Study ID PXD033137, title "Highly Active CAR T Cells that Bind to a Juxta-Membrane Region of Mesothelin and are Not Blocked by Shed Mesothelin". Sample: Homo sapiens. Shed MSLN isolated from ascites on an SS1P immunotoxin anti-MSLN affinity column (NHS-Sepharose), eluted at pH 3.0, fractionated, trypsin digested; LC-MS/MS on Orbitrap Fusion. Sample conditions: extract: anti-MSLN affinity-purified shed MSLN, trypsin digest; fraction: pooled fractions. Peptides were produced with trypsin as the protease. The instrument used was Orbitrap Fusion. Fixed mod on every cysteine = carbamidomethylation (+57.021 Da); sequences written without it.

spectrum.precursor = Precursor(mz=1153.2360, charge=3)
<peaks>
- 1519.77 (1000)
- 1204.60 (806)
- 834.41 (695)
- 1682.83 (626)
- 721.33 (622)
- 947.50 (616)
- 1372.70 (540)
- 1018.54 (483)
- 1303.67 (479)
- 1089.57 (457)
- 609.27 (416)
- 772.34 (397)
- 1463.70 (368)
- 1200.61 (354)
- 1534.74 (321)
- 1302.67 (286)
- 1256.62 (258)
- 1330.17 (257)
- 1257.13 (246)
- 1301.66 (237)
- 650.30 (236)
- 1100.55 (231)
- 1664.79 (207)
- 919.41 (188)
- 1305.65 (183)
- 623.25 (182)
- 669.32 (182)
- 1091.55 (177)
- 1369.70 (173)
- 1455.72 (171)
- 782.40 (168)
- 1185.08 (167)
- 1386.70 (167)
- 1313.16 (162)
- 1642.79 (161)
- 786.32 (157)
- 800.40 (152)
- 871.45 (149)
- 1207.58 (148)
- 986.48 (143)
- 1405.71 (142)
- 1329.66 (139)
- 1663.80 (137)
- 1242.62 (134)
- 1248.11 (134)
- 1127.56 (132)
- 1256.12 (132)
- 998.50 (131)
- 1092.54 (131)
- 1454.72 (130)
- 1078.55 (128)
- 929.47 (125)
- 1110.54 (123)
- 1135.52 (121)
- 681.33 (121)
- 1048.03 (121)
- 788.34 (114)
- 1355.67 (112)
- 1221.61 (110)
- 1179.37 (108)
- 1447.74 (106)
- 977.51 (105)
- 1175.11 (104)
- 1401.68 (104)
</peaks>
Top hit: EIDESLIFYKKWELEACVDAALLATQMDR (prob. 90%)
Modifications: only the fixed ones
Chemical formula: C154H241N37O49S2
Precursor mass error: -2.4 ppm
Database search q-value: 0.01
Protein: Mesothelin (MSLN, Q13421)
Position in protein: 310-338
Species: Homo sapiens
Residues whose order the peaks leave open: E1-I7, F8-Y9, K10-L14, T25-R29
Interpreted peaks: y5 650.30, y6 721.33, y7 834.41, y8 947.50, y9 1018.54, y10 1089.57, y11 1204.60, y12 1303.67, y13 1463.70, y14 1534.74, y15 1663.80, y22^2 1329.66, b7 800.40, b9 1110.54, b18^2 1127.56, b19^2 1185.08, b21^2 1256.12, b6-18 669.32, b7-18 782.40, b8-18 929.47, b9-18 1092.54, b10-17 1221.61, b21^2 isotope 1256.62, y22^2 isotope 1330.17, y15 isotope 1664.79